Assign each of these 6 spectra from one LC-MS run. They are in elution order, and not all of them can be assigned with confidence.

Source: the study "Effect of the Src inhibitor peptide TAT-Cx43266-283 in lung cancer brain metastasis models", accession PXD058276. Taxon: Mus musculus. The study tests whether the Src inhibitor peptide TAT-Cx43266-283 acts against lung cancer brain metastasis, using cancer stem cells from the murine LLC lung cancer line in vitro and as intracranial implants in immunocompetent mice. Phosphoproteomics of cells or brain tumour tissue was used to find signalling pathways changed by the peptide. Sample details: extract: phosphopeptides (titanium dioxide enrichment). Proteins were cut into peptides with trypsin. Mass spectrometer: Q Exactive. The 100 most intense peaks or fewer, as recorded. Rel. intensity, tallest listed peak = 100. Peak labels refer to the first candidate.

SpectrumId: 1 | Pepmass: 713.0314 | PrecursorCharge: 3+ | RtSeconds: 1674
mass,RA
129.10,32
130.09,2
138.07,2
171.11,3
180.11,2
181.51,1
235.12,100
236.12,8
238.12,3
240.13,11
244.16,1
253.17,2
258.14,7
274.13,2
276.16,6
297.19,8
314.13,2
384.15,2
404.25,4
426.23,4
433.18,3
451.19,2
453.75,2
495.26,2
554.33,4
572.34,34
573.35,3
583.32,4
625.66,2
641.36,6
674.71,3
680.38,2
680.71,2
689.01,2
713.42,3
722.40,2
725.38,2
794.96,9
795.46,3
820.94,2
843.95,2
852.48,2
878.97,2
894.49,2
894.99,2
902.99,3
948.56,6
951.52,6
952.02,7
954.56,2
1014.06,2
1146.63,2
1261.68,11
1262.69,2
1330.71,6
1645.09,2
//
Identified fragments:
276.16 y2
404.25 y3
572.34 y5
843.95 y14^2
235.12 b2
451.19 b4
129.10 y1-H2O
130.09 y1-NH3
258.14 y2-H2O
554.33 y5-H2O
641.36 y6-H3PO4
794.96 y14-H3PO4^2
852.48 y15-H3PO4^2
902.99 y16-H3PO4^2
951.52 y17-H3PO4^2
433.18 b4-H2O
680.38 precursor-H3PO4^3
297.19 internal-PAK
314.13 internal-PTD
426.23 internal-PAKE
583.32 internal-PTDIR
236.12 b2 13C
573.35 y5 13C
680.71 precursor-H3PO4^3 13C
795.46 y14-H3PO4^2 13C
952.02 y17-H3PO4^2 13C
Potential peptides:
- HPTDIRPPEQVKS(+79.97)PAKEK - 90%
Modified residues: phosphorylation on S13
Cleavages seen: 5 of 17

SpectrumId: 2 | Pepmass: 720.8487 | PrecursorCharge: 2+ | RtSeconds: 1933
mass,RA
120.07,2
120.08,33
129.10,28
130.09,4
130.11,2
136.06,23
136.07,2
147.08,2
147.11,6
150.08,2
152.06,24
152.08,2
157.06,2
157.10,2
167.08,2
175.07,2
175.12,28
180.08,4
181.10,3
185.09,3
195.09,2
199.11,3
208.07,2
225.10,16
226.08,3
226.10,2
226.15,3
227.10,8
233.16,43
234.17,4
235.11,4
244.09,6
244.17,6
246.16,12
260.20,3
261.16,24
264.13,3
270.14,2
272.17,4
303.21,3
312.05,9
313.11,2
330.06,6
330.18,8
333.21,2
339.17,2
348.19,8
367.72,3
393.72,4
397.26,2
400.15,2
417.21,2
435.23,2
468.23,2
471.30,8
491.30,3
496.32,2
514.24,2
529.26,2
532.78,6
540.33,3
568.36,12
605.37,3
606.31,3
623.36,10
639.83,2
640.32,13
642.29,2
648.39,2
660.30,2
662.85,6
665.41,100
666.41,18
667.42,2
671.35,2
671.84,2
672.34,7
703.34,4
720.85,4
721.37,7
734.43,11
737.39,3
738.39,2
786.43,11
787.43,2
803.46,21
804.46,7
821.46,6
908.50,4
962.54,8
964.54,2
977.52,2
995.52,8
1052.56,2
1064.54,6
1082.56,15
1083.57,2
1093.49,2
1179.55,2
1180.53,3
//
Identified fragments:
175.12 y1
303.21 y2
471.30 y4
568.36 y5
665.41 y6
333.21 y6^2
1180.53 y11
261.16 b2
348.19 b3
435.23 b4
648.39 y6-NH3
734.43 y7-H3PO4
367.72 y7-H3PO4^2
821.46 y8-H3PO4
908.50 y9-H3PO4
995.52 y10-H3PO4
1082.56 y11-H3PO4
330.18 b3-H2O
417.21 b4-H2O
233.16 a2
720.85 precursor^2
147.08 internal-SS-CO
157.06 internal-SS-H2O
175.07 internal-SS
235.11 internal-FS
491.30 internal-PPPAK
120.08 immonium F
234.17 a2 13C
666.41 y6 13C
1083.57 y11-H3PO4 13C
Potential peptides:
- LFSSSSS(+79.97)PPPAKR - 98%
Modified residues: phosphorylation on S7
Cleavages seen: 8 of 12

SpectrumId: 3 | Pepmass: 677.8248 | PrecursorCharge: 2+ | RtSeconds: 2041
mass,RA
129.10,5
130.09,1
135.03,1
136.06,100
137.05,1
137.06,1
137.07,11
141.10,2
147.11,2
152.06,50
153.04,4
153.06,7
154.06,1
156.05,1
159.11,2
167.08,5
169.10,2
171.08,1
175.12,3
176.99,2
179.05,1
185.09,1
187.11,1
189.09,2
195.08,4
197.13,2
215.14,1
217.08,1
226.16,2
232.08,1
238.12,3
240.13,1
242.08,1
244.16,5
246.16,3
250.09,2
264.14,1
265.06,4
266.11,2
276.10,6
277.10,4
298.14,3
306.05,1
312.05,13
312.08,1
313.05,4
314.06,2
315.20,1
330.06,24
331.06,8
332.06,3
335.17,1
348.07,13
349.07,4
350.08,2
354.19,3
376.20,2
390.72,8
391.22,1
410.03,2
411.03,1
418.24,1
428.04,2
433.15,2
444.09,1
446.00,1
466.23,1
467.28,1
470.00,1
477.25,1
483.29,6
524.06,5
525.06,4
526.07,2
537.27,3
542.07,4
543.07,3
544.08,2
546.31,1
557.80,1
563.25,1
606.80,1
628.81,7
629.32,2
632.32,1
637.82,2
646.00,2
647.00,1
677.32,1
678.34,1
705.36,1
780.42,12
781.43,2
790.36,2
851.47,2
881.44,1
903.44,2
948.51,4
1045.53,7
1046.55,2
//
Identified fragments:
147.11 y1
244.16 y2
315.20 y3
483.29 y5
780.42 y8
390.72 y8^2
948.51 y10
240.13 b3
129.10 y1-H2O
130.09 y1-NH3
226.16 y2-H2O
557.80 y12-H3PO4^2
477.25 b6-H3PO4
391.22 y8^2 13C
781.43 y8 13C
Potential peptides:
- AAPS(+79.97)PAPAEPAAPK - 90%
Modified residues: phosphorylation on S4
Cleavages seen: 7 of 13

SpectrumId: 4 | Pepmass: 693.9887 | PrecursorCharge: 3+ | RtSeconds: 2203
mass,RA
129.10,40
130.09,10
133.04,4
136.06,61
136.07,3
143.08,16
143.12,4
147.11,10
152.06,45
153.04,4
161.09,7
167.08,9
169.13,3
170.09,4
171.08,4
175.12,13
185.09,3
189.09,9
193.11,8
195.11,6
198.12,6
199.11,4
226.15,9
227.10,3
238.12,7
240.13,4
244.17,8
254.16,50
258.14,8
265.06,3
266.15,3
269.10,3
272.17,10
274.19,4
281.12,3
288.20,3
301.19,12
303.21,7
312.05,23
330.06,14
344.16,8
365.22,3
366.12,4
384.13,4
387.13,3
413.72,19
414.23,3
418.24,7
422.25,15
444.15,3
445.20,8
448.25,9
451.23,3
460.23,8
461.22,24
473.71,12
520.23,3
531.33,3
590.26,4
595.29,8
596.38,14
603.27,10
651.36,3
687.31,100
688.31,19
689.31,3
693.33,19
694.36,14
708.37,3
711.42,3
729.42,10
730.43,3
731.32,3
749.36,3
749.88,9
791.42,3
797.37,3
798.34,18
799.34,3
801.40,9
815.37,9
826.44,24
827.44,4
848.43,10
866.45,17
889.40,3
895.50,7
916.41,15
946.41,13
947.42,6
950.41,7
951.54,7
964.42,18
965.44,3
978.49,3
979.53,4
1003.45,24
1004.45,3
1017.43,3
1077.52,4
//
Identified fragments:
147.11 y1
244.17 y2
301.19 y3
461.22 y4
590.26 y5
687.31 y6
344.16 y6^2
815.37 y7
916.41 y8
1003.45 y9
254.16 b2
520.23 b4
964.42 b9
1077.52 b10
129.10 y1-H2O
130.09 y1-NH3
226.15 y2-H2O
797.37 y7-H2O
798.34 y7-NH3
422.25 b4-H3PO4
603.27 b5-H2O
651.36 b6-H3PO4
731.32 b6-H2O
708.37 b7-H3PO4
889.40 b8-H2O
445.20 b8-H2O^2
866.45 b9-H3PO4
946.41 b9-H2O
473.71 b9-H2O^2
979.53 b10-H3PO4
161.09 internal-ST-CO
171.08 internal-ST-H2O
189.09 internal-ST
199.11 internal-PE-CO
227.10 internal-PE
240.13 internal-GLS-H2O
258.14 internal-GLS
265.06 internal-PS(+79.97)
387.13 internal-PEC(+57.02)
444.15 internal-PEC(+57.02)G
133.04 immonium C(cam)
688.31 y6 13C
689.31 y6 13C2
799.34 y7-NH3 13C
947.42 b9-H2O 13C
1004.45 y9 13C
Potential peptides:
- RPS(+79.97)VTQGTGLSTQPEC(+57.02)GPK - 98%
Modified residues: phosphorylation on S3 and carbamidomethylation on C16
Cleavages seen: 12 of 18

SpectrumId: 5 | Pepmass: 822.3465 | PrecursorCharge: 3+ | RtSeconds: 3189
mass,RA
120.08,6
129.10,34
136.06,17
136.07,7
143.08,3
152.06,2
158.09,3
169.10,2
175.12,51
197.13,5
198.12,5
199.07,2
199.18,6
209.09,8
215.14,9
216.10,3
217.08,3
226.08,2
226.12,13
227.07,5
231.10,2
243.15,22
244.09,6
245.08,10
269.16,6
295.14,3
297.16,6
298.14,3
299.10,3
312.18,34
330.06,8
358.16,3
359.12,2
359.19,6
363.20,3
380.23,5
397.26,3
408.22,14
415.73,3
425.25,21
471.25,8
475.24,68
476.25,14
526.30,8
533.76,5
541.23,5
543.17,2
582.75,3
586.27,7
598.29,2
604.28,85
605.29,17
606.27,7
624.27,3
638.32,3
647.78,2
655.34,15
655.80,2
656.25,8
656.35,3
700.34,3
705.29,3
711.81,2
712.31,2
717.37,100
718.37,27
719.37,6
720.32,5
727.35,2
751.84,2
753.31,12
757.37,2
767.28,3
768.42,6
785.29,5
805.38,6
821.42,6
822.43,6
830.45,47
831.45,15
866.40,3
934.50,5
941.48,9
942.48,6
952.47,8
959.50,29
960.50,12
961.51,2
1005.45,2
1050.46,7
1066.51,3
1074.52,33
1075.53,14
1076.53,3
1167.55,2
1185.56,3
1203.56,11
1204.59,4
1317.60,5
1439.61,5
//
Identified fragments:
175.12 y1
312.18 y2
475.24 y3
604.28 y4
717.37 y5
359.19 y5^2
830.45 y6
415.73 y6^2
959.50 y7
1074.52 y8
1203.56 y9
1317.60 y10
243.15 b2
624.27 b5
753.31 b6
866.40 b7
158.09 y1-NH3
586.27 y4-H2O
700.34 y5-NH3
941.48 y7-H2O
471.25 y7-H2O^2
1185.56 y9-H2O
226.12 b2-NH3
425.25 b4-H3PO4
526.30 b5-H3PO4
606.27 b5-H2O
655.34 b6-H3PO4
768.42 b7-H3PO4
1050.46 b9-H3PO4
582.75 b10-H3PO4^2
197.13 internal-IT-H2O
215.14 internal-IT
216.10 internal-NE-CO
217.08 internal-ED-CO
226.08 internal-NE-H2O
227.07 internal-ED-H2O
231.10 internal-TE
244.09 internal-NE
245.08 internal-ED
358.16 internal-DEL
359.12 internal-DNE
136.07 immonium Y
476.25 y3 13C
605.29 y4 13C
656.35 b6-H3PO4 13C
718.37 y5 13C
831.45 y6 13C
942.48 y7-H2O 13C
960.50 y7 13C
961.51 y7 13C2
1075.53 y8 13C
1076.53 y8 13C2
Potential peptides:
- KNS(+79.97)ITEIS(+79.97)DNEDELLEYHR - 90%
- KNSIT(+79.97)EIS(+79.97)DNEDELLEYHR - 5%
Same sequence; the site is what is uncertain.
Modified residues: phosphorylation on S3 and phosphorylation on S8
Cleavages seen: 14 of 18

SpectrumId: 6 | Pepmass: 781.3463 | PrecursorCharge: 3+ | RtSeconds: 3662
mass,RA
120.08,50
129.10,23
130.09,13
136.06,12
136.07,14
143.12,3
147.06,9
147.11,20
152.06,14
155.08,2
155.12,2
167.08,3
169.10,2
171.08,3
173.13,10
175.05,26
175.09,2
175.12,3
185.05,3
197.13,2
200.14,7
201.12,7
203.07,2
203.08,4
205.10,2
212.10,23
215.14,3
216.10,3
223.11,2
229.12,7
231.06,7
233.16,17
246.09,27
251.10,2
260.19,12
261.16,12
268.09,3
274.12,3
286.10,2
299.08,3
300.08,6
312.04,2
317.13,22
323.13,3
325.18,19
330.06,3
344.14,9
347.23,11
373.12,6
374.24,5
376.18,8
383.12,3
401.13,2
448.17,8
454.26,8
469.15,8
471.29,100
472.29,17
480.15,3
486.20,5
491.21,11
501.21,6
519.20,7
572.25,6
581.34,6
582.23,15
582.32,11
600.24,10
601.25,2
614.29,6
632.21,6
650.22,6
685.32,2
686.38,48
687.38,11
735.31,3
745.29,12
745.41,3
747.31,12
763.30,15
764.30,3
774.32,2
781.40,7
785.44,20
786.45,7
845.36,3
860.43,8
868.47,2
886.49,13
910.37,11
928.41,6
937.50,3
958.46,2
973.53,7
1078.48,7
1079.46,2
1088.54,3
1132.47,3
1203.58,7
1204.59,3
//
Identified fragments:
147.11 y1
260.19 y2
374.24 y3
471.29 y4
686.38 y6
785.44 y7
886.49 y8
973.53 y9
1088.54 y10
1203.58 y11
251.10 b2
129.10 y1-H2O
130.09 y1-NH3
454.26 y4-NH3
582.32 y5-NH3
480.15 b4-H3PO4
223.11 a2
325.18 internal-PNL
344.14 internal-LDD
376.18 internal-FLD
491.21 internal-FLDD
120.08 immonium F
136.07 immonium Y
472.29 y4 13C
687.38 y6 13C
786.45 y7 13C
Potential peptides:
- YSS(+79.97)C(+57.02)STIFLDDSTVSQPNLK - 35%
- YSSC(+57.02)S(+79.97)TIFLDDSTVSQPNLK - 30%
- YSSC(+57.02)ST(+79.97)IFLDDSTVSQPNLK - 25%
- YS(+79.97)SC(+57.02)STIFLDDSTVSQPNLK - 5%
Same sequence; the site is what is uncertain.